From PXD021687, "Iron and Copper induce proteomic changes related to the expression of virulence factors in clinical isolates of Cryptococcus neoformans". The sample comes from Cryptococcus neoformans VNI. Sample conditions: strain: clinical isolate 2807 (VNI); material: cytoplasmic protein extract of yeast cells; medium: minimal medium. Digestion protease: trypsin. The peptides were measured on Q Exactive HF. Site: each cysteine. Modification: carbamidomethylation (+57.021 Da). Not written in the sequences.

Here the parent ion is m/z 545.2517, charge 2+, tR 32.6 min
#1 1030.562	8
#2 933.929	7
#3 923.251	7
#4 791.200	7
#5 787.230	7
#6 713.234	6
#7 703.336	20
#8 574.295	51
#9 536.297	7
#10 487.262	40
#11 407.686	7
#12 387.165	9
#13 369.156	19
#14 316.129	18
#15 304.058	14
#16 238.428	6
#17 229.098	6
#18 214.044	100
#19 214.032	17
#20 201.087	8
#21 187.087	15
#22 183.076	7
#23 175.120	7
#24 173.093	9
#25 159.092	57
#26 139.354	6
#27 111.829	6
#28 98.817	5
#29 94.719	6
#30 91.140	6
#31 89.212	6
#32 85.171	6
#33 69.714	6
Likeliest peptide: EAWESPSQR (99%)
Monoisotopic mass: 1088.4887 Da
Explained intensity: 48%
Protein match: Fatty acid synthase subunit beta, fungi type (CNAG_02099, J9VVH4)
Protein positions: 2077-2085
Taxon: Cryptococcus neoformans
Order not shown by the fragments: E1-A2, P6-Q8
Fragment ions:
159.092: immonium W
173.093: a2+
175.120: y1+
183.076: b2-H2O+
201.087: b2+
316.129: internal WE
369.156: b3-H2O+
387.165: b3+
487.262: y4+
574.295: y5+
703.336: y6+